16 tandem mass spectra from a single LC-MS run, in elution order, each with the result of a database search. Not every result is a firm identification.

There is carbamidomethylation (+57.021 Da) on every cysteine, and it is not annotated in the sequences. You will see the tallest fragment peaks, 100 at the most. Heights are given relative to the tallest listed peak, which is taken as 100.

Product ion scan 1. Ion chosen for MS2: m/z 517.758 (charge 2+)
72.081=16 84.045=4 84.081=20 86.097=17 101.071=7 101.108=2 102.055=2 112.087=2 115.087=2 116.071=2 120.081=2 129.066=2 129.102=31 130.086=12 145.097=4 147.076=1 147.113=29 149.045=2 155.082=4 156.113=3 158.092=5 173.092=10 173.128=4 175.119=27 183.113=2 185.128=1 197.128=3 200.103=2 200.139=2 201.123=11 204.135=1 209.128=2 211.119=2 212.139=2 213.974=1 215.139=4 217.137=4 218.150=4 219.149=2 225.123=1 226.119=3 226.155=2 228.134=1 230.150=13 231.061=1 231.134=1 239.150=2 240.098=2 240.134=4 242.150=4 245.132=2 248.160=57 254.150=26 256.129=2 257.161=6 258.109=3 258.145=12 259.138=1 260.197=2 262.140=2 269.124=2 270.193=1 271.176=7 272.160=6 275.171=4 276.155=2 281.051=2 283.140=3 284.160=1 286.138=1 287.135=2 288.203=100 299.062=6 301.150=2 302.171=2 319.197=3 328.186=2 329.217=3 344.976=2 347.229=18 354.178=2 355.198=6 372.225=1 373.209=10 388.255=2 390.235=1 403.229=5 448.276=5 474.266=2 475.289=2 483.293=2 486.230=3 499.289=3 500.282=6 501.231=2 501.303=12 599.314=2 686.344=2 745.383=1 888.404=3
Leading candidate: AREELSSDK (0.75); other (0.25)
Observed mass: 1033.501 Da
Annotated peaks: 129.102 = y1-H2O | 147.113 = y1 | 84.081 = imm K-NH3 | 86.097 = imm L/I | 130.086 = y1-NH3 | 84.045 = imm E-H2O | 486.230 = b4 | 888.404 = b8 | 262.140 = y2 | 101.108 = imm K | 112.087 = imm R-NH3 | 211.119 = b2-NH3 | 686.344 = b6 | 599.314 = b5 | 102.055 = imm E

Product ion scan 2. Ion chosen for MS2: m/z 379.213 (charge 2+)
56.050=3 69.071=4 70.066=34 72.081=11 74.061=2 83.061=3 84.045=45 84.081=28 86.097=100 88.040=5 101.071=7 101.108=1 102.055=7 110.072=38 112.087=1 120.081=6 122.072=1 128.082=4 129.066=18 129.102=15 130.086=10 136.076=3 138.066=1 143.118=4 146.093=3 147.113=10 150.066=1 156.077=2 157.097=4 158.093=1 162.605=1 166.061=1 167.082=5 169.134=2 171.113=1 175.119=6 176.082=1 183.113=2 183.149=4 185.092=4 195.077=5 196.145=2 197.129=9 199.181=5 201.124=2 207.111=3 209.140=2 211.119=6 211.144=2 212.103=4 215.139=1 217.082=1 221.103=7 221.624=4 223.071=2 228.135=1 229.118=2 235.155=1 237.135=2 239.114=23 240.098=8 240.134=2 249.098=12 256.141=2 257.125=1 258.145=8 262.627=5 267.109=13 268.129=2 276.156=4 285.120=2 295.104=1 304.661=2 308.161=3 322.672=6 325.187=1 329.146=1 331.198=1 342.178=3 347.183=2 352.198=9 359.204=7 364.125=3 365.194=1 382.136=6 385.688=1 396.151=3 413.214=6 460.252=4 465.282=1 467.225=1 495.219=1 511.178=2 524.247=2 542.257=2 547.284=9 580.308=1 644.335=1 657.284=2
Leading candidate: LPSTPSR (0.70); other (0.30)
Observed mass: 756.411 Da
Annotated peaks: 86.097 = imm L/I | 70.066 = imm P | 547.284 = y5 | 359.204 = y3 | 175.119 = y1 | 322.672 = y6 2+ | 221.624 = y4-H2O 2+ | 183.149 = a2 | 460.252 = y4 | 342.178 = y3-NH3 | 211.144 = b2 | 74.061 = imm T | 644.335 = y6 | 158.093 = y1-NH3 | 112.087 = imm R-NH3

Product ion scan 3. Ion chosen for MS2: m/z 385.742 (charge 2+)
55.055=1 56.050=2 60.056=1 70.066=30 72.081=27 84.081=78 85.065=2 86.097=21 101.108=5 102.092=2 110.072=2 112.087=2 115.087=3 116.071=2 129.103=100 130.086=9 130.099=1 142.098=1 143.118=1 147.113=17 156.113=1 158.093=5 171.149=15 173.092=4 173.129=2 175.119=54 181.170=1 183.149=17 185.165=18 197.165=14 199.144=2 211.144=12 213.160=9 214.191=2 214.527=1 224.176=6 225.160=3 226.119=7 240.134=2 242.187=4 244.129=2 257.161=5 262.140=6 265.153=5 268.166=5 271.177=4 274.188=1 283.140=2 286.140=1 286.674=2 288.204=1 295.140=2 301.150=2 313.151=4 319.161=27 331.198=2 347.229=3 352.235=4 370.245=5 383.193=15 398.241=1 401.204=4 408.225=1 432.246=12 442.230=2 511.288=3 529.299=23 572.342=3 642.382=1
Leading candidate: KLPLGDK (0.98)
Observed mass: 769.469 Da
Residues the ladder does not order: none
Annotated peaks: 129.103 = y1-H2O | 84.081 = imm K-NH3 | 70.066 = imm P | 319.161 = y3 | 529.299 = y5 | 86.097 = imm L/I | 147.113 = y1 | 383.193 = internal PLGD | 432.246 = y4 | 130.086 = y1-NH3 | 262.140 = y2 | 224.176 = b2-H2O | 268.166 = internal PLG | 101.108 = a1 | 265.153 = y5 2+ | 242.187 = b2 | 225.160 = b2-NH3 | 511.288 = y5-H2O | 244.129 = y2-H2O | 301.150 = y3-H2O | 214.191 = a2 | 286.140 = internal LGD | 642.382 = y6

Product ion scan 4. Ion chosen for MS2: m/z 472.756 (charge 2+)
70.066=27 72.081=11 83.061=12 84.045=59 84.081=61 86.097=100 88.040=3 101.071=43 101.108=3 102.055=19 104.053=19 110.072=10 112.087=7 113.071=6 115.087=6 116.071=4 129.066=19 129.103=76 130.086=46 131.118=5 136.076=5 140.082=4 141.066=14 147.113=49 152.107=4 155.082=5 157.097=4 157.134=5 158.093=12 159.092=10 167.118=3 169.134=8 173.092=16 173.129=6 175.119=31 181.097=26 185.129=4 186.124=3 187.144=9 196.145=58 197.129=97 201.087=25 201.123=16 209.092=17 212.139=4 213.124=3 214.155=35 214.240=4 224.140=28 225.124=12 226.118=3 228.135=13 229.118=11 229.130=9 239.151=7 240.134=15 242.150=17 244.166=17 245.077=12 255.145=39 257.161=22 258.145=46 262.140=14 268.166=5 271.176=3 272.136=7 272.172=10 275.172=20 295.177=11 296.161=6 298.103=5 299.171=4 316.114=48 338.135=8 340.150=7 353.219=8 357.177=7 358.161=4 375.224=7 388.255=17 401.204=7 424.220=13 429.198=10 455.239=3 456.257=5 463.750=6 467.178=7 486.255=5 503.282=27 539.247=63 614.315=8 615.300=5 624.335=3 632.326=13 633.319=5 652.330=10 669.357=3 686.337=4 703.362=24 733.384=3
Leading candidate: QLAEDLQK (0.95)
Observed mass: 943.497 Da
Residues the ladder does not order: Q1-L2
Annotated peaks: 86.097 = imm L/I | 129.103 = y1-H2O | 539.247 = b5-H2O | 84.081 = imm K-NH3 | 84.045 = imm E-H2O | 147.113 = y1 | 316.114 = internal AED | 258.145 = y2-NH3 | 130.086 = y1-NH3 | 101.071 = a1 | 214.155 = a2 | 224.140 = b2-H2O | 503.282 = y4 | 703.362 = y6 | 257.161 = y2-H2O | 275.172 = y2 | 102.055 = imm E | 388.255 = y3 | 242.150 = b2 | 424.220 = b4-H2O | 632.326 = y5 | 225.124 = b2-NH3 | 295.177 = b3-H2O | 429.198 = internal LAED | 652.330 = b6-H2O | 614.315 = y5-H2O | 340.150 = internal EDL-H2O | 357.177 = internal DLQ | 463.750 = parent-H2O 2+ | 296.161 = b3-NH3 | 486.255 = y4-NH3 | 298.103 = internal AED-H2O | 615.300 = y5-NH3 | 686.337 = y6-NH3 | 358.161 = internal EDL | 101.108 = imm K | 88.040 = imm D

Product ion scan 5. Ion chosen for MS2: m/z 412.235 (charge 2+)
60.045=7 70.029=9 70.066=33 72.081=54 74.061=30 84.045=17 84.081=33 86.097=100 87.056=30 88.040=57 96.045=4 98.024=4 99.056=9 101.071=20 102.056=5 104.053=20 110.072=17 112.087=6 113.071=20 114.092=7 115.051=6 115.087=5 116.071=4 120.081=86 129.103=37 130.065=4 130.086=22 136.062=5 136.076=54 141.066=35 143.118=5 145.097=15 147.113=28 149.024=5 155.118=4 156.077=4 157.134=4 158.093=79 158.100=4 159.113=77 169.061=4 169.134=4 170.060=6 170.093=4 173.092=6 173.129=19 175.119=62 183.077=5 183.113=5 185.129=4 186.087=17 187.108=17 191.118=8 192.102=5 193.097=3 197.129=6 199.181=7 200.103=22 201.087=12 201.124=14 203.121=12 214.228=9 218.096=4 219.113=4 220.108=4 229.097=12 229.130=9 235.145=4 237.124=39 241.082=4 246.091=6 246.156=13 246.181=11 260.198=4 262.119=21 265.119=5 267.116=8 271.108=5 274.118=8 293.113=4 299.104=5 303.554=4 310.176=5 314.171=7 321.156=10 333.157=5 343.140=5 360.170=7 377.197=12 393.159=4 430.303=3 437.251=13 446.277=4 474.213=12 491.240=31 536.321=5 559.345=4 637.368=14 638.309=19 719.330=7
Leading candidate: SVTVVYR (0.45); other (0.55)
Observed mass: 822.455 Da
Annotated peaks: 158.093 = y1-NH3 | 159.113 = a2 | 175.119 = y1 | 72.081 = imm V | 136.076 = imm Y | 74.061 = imm T | 187.108 = b2 | 637.368 = y5 | 437.251 = y3 | 321.156 = y2-NH3 | 60.045 = a1 | 112.087 = imm R-NH3 | 536.321 = y4
Likely co-fragmented peptide: NAFNMAR, 2+, precursor 412.20. Ions: 186.087 = b2 | 246.156 = y2 | 333.157 = b3 | 377.197 = y3 | 491.240 = y4 | 638.309 = y5

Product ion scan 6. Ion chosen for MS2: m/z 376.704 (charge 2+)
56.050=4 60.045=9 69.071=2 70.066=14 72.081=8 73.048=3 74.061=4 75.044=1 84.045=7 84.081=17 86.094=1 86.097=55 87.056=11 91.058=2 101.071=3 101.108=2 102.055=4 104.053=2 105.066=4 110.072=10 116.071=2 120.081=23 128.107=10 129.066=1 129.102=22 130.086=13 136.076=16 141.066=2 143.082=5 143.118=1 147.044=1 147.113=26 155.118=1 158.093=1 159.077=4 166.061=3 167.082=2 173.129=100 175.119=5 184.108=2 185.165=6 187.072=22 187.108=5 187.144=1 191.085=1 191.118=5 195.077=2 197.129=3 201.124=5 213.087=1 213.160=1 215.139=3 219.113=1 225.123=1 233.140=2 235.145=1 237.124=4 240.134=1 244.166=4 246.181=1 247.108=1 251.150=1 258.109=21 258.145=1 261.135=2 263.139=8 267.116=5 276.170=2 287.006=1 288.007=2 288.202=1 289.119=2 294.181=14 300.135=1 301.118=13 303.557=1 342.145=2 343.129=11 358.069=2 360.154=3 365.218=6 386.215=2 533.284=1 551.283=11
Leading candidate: unidentified
Observed mass: 751.393 Da

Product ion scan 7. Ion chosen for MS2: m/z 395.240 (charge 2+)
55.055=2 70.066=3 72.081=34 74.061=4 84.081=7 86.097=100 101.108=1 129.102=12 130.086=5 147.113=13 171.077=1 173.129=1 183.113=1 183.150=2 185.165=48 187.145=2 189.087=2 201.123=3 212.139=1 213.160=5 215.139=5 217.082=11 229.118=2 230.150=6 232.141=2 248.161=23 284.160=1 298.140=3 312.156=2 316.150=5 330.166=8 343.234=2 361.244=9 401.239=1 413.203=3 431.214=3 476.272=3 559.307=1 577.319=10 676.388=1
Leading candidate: LVTDLTK (0.95)
Observed mass: 788.465 Da
Residues the ladder does not order: none
Annotated peaks: 86.097 = imm L/I | 185.165 = a2 | 72.081 = imm V | 248.161 = y2 | 147.113 = y1 | 129.102 = y1-H2O | 217.082 = internal TD | 577.319 = y5 | 361.244 = y3 | 330.166 = internal TDL | 84.081 = imm K-NH3 | 230.150 = y2-H2O | 213.160 = b2 | 215.139 = internal LT | 130.086 = y1-NH3 | 316.150 = internal VTD | 74.061 = imm T | 476.272 = y4 | 201.123 = internal VT | 298.140 = internal VTD-H2O | 431.214 = internal TDLT | 187.145 = internal LT-CO | 189.087 = internal TD-CO | 343.234 = y3-H2O | 312.156 = internal TDL-H2O | 229.118 = internal DL | 101.108 = imm K | 676.388 = y6 | 559.307 = y5-H2O | 173.129 = internal VT-CO | 183.113 = internal VT-H2O

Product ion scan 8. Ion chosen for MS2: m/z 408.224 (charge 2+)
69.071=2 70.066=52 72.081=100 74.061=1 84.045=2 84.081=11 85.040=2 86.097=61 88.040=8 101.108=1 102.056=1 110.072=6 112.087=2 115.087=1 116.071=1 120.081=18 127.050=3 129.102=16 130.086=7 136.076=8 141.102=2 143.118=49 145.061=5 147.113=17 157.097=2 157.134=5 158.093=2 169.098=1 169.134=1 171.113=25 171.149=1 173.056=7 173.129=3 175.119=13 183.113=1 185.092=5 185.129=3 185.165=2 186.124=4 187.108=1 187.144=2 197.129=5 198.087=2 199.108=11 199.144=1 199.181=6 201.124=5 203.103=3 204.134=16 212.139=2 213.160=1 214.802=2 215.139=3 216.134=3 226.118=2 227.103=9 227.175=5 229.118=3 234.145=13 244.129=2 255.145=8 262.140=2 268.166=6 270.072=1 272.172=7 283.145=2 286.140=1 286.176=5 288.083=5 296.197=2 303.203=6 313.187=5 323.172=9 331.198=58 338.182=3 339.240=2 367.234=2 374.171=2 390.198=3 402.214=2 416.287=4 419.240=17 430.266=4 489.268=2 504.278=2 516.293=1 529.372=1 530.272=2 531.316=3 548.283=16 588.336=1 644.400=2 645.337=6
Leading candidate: VAPEFPR (0.65); other (0.35)
Observed mass: 814.433 Da
Annotated peaks: 72.081 = imm V | 70.066 = imm P | 143.118 = a2 | 171.113 = b2 | 120.081 = imm F | 419.240 = y3 | 548.283 = y4 | 175.119 = y1 | 199.108 = internal PE-CO | 323.172 = y5 2+ | 227.103 = internal PE | 255.145 = y2-NH3 | 272.172 = y2 | 268.166 = b3 | 645.337 = y5 | 141.102 = internal AP-CO | 84.045 = imm E-H2O | 374.171 = internal PEF | 158.093 = y1-NH3 | 530.272 = y4-H2O | 402.214 = y3-NH3 | 112.087 = imm R-NH3 | 102.056 = imm E | 169.098 = internal AP
Likely co-fragmented peptide: DGDILVGK, 2+, precursor 408.73. Ions: 147.113 = y1 | 173.056 = b2 | 204.134 = y2 | 288.083 = b3 | 303.203 = y3 | 416.287 = y4 | 529.372 = y5 | 644.400 = y6

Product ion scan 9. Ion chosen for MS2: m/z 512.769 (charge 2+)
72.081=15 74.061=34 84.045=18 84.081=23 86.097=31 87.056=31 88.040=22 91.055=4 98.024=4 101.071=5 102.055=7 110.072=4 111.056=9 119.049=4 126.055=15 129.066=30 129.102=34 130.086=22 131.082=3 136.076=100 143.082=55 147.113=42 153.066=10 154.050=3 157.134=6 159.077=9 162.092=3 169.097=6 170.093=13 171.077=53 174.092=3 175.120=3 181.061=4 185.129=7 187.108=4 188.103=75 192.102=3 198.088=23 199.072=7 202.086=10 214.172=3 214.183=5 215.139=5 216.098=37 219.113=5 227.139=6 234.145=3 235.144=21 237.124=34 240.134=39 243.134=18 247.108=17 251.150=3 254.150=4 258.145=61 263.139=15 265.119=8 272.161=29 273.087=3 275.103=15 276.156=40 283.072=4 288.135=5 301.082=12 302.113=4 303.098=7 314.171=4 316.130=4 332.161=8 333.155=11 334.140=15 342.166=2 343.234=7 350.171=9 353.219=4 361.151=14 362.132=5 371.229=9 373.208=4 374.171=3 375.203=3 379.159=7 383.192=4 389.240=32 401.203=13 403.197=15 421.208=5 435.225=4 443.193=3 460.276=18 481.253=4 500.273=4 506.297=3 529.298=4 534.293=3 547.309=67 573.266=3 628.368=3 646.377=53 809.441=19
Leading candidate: no reliable match
Observed mass: 1023.523 Da

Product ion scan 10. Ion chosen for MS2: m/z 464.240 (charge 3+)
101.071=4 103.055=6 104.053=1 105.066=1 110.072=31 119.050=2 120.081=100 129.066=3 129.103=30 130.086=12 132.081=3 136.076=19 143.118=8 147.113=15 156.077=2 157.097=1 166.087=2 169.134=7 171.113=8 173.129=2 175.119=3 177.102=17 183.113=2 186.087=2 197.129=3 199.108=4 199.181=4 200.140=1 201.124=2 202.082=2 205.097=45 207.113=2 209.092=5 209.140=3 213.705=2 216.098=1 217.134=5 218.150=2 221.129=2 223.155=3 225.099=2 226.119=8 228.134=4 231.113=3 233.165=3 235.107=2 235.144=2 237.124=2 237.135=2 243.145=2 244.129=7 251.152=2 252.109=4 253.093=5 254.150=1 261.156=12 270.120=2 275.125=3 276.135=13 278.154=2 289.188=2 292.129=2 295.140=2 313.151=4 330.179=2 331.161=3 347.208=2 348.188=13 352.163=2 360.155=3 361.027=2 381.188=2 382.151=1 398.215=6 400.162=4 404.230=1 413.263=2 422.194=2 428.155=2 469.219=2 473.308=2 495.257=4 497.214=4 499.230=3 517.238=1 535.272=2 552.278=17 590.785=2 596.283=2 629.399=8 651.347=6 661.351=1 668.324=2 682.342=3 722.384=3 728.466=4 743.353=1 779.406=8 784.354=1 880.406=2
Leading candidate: LPFDHVFHHNK (0.85); other (0.15)
Protein's organism: Staphylococcus aureus
Observed mass: 1389.698 Da
Residues the ladder does not order: L1-P2, F3-V6
Annotated peaks: 120.081 = imm F | 110.072 = imm H | 129.103 = y1-H2O | 147.113 = y1 | 130.086 = y1-NH3 | 261.156 = y2 | 244.129 = y2-NH3 | 398.215 = y3 | 497.214 = internal PFDH | 400.162 = internal FDH | 682.342 = y5 | 360.155 = internal PFD | 499.230 = internal FDHV | 535.272 = y4 | 381.188 = y3-NH3 | 352.163 = internal DHV | 590.785 = y9 2+ | 596.283 = internal PFDHV | 422.194 = internal FHH | 243.145 = y2-H2O | 743.353 = internal PFDHVF

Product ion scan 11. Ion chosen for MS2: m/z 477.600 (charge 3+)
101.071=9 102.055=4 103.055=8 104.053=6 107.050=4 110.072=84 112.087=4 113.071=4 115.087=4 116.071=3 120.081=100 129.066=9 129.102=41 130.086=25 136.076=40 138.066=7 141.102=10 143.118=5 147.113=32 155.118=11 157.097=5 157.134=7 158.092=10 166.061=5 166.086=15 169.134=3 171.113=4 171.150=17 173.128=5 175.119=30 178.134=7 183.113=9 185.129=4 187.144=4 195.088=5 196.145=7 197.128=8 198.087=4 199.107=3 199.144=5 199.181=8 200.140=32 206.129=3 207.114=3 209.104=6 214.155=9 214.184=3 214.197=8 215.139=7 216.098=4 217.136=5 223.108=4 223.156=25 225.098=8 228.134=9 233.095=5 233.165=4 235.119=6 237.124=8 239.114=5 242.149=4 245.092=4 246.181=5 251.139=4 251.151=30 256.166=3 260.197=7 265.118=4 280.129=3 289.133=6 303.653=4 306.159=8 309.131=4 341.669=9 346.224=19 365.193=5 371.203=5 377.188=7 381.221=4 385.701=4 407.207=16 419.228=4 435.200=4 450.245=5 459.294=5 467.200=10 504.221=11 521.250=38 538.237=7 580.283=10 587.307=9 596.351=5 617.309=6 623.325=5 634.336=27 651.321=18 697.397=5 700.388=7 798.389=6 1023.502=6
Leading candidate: unassigned
Observed mass: 1429.778 Da

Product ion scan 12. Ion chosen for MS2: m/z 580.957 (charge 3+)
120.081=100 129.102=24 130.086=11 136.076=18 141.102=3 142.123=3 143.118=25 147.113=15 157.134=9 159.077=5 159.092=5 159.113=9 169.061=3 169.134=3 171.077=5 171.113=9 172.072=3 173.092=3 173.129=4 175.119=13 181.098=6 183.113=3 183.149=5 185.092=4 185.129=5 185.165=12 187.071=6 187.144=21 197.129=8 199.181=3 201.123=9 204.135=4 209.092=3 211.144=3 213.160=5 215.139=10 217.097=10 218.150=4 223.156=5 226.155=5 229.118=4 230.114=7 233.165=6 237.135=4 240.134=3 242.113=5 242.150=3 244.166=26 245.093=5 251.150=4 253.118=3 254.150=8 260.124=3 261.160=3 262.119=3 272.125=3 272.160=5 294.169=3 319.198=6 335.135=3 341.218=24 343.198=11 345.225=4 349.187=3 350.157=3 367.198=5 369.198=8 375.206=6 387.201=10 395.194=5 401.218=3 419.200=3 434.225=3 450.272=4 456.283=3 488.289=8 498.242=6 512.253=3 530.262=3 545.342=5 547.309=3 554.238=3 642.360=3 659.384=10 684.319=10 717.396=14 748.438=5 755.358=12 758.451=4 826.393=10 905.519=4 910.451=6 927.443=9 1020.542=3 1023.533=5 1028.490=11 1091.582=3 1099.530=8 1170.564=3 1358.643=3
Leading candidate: not identified
Observed mass: 1739.849 Da
Seems to contain ions of: GITITSAATTAAWEGHR, 3+, precursor 581.63. Ions: 171.113 = b2 | 175.119 = y1 | 272.160 = b3 | 369.198 = y3 | 498.242 = y4 | 684.319 = y5 | 755.358 = y6 | 826.393 = y7 | 927.443 = y8 | 1028.490 = y9 | 1099.530 = y10 | 1170.564 = y11 | 1358.643 = y13

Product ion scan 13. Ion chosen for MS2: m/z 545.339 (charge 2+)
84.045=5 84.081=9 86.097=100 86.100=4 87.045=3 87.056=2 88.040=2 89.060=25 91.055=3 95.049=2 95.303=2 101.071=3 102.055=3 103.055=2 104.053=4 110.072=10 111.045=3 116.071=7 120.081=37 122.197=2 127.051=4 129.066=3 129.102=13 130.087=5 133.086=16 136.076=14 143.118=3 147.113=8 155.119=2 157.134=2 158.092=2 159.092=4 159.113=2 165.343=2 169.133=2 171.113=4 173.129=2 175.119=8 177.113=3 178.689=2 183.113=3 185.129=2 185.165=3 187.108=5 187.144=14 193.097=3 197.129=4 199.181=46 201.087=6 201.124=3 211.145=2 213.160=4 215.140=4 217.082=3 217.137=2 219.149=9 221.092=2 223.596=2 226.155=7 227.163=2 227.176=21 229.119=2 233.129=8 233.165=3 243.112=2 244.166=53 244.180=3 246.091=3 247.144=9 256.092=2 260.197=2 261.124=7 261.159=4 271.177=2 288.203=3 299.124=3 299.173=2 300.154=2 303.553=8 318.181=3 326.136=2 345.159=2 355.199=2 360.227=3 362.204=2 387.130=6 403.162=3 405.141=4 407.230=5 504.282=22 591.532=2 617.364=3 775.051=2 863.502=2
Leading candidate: LIVFIPYPK (0.85); other (0.15)
Observed mass: 1088.663 Da
Residues the ladder does not order: V3-F4
Annotated peaks: 86.097 = imm L/I | 244.166 = y2 | 199.181 = a2 | 120.081 = imm F | 504.282 = y4 | 227.176 = b2 | 136.076 = imm Y | 129.102 = y1-H2O | 219.149 = internal VF-CO | 247.144 = internal VF | 84.081 = imm K-NH3 | 233.129 = internal PY-CO | 147.113 = y1 | 226.155 = y2-H2O | 261.124 = internal PY | 407.230 = y3 | 130.087 = y1-NH3 | 213.160 = internal IV | 261.159 = internal FI | 185.165 = internal IV-CO | 233.165 = internal FI-CO | 617.364 = y5 | 360.227 = internal IVF | 863.502 = y7 | 211.145 = internal IP

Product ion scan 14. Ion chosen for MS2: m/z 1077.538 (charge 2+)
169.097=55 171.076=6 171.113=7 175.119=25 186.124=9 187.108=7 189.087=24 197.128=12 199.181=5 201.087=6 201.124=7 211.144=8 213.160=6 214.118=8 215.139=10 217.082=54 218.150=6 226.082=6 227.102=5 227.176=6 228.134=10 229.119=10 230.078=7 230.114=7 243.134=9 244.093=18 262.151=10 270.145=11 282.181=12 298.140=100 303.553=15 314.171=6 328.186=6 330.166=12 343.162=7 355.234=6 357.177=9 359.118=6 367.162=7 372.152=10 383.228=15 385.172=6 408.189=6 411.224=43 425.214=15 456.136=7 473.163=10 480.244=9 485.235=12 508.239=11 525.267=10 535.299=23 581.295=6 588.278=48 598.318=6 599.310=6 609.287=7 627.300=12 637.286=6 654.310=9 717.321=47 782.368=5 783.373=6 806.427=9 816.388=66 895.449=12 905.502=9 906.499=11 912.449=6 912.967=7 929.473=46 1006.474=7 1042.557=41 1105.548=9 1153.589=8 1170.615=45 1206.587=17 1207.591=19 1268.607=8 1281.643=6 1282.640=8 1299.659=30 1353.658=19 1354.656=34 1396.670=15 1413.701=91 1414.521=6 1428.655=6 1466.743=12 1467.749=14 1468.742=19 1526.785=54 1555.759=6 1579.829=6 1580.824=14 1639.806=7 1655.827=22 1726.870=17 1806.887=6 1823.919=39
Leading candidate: unassigned
Observed mass: 2153.061 Da

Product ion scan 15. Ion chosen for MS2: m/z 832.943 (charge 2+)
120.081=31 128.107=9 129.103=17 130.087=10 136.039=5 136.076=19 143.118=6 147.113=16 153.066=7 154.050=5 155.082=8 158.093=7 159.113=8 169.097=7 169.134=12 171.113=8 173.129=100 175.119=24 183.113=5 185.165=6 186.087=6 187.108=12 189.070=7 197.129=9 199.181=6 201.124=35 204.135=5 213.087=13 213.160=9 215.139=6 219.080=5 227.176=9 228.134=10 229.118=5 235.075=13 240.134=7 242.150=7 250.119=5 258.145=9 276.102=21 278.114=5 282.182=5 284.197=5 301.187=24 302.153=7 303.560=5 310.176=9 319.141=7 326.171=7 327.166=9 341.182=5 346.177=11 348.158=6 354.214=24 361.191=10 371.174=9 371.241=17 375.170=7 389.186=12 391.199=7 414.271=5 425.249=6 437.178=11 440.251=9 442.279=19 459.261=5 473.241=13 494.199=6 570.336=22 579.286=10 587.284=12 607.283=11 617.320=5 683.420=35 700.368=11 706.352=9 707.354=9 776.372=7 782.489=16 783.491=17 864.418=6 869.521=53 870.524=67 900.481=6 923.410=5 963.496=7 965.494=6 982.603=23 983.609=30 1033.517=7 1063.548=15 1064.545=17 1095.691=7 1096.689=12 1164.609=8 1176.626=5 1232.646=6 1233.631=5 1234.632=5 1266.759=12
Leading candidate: unassigned
Observed mass: 1663.871 Da

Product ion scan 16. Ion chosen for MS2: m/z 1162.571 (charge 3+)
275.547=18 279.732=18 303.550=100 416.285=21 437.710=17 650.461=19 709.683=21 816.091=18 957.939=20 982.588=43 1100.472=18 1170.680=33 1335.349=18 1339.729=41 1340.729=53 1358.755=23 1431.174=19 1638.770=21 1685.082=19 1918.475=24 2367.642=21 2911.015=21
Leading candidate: none found
Observed mass: 3484.691 Da

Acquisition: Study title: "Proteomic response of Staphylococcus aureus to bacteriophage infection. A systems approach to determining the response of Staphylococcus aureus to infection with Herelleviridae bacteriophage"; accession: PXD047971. The specimen is from Staphylococcus aureus. Enzyme used for proteolysis: trypsin. Note that the instrument was Q Exactive HF.